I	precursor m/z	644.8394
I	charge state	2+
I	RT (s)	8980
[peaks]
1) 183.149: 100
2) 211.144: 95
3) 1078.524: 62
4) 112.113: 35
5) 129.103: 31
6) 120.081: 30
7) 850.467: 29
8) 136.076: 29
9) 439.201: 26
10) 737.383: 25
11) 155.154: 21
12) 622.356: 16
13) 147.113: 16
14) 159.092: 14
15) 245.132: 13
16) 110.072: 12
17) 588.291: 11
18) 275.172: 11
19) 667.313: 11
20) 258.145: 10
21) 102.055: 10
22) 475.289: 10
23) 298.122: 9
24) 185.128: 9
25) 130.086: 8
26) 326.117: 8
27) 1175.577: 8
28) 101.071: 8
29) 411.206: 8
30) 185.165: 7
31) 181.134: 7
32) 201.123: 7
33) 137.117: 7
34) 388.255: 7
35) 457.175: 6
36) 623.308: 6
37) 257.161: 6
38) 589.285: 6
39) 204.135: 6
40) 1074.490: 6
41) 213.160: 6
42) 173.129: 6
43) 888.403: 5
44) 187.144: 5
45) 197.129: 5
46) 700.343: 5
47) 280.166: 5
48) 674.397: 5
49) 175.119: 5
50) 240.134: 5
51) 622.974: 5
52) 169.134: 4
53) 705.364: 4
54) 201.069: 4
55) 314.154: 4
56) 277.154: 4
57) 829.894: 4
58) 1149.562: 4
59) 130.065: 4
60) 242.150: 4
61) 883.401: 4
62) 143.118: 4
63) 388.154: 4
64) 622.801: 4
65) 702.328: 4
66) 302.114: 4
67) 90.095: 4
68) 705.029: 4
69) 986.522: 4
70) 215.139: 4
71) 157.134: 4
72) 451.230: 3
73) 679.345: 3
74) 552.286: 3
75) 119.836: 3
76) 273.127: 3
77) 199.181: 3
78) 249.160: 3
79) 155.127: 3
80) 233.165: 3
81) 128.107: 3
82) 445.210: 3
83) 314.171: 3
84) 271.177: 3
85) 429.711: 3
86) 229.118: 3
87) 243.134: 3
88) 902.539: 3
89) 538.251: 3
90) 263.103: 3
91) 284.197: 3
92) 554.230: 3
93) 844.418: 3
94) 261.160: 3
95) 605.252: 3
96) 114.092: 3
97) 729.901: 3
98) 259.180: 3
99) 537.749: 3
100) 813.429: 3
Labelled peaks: 147.113: y1 +K; 275.172: y2 +Q; 388.255: y3 +L; 475.289: y4 +S; 622.356: y5 +F; 737.383: y6 +D; 850.467: y7 +L; 1078.524: y8 +C(nem); 1149.562: y9 +A; 211.144: b2 +(+26)-IA; 439.201: b3 +C(nem); 552.286: b4 +L; 667.313: b5 +D; 129.103: y1-H2O; 130.086: y1-NH3; 257.161: y2-H2O; 258.145: y2-NH3; 883.401: b7-H2O; 112.113: a1; 183.149: a2; 411.206: a3; 173.129: internal-SL-CO; 201.123: internal-SL; 229.118: internal-LD; 242.150: internal-LQ; 263.103: internal-DF; 457.175: internal-C(nem)LD; 101.071: imm(Q); 120.081: imm(F)
Putative peptide: (+26)-IAC(nem)LDFSLQK - leaning, 65%

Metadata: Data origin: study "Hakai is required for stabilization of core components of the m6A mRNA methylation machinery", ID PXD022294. Sample species: Drosophila melanogaster. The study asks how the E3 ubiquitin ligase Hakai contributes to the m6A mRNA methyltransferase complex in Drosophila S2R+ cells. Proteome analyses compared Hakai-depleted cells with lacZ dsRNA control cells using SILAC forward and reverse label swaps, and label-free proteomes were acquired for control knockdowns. Sample details: strain: S2R+; material: cells; silac mix: Hakai knockdown (heavy) vs lacZ control knockdown (light), forward. Peptides were produced with trypsin as the protease. Recorded with HCD fragmentation (instrument: Q Exactive Plus).